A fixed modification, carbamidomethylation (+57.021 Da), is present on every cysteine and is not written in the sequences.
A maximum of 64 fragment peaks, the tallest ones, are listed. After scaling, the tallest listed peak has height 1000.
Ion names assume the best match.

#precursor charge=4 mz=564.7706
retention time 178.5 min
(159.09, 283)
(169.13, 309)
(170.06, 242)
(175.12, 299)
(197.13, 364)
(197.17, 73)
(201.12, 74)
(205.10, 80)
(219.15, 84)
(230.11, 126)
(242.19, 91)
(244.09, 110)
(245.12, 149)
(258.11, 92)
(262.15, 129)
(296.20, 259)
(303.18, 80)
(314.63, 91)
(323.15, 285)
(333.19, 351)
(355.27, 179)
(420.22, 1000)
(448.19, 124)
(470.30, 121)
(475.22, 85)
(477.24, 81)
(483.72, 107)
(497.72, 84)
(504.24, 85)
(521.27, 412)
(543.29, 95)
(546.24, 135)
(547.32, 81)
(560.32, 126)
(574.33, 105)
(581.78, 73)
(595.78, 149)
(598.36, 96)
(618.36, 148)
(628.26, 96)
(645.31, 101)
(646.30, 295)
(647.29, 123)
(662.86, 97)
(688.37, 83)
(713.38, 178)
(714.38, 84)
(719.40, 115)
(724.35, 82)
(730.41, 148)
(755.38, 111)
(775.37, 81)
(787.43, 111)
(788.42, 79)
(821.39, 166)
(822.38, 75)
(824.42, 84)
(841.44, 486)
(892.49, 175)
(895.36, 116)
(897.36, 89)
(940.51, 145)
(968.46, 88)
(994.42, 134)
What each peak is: no ion series assigned
Best hit: none found

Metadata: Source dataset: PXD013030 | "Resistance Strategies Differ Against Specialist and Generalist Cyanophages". The sample was digested using trypsin. Acquired on Q Exactive with HCD.